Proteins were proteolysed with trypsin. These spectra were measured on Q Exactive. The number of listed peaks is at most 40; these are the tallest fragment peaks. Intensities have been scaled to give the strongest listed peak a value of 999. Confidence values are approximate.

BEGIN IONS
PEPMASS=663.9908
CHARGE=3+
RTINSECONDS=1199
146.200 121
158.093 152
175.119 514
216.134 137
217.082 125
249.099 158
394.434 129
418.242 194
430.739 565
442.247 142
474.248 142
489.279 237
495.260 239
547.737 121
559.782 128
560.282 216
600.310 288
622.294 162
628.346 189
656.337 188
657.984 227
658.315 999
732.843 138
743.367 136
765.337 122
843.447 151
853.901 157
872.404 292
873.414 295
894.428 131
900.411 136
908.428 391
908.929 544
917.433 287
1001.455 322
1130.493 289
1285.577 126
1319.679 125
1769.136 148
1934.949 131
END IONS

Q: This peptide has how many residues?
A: 17 residues.

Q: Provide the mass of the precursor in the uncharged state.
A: 1988.951 Da, calculated as (m/z − 1.00728) × 3.

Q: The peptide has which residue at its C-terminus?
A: R = arginine.

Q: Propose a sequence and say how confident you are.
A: {"RQLEESEEESQRATAAR": "99%"}

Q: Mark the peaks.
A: y1-NH3 158.09; y1 175.12; internal-ES 217.08; y4 418.24; y8^2+ 430.74; y5 489.28; y9^2+ 495.26; y10^2+ 559.78; a5 628.35; b5 656.34; parent-H2O^3+ 657.98; parent-NH3^3+ 658.32; b6 743.37; y8-NH3 843.45; b7 872.40; b7 iso1 873.41; b16^2+ 908.43; b16^2+ iso1 908.93; y16^2+ 917.43; b8 1001.46; b9 1130.49

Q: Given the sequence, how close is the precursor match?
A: Compared with the calculated m/z (663.9910), the error amounts to -0.3 ppm.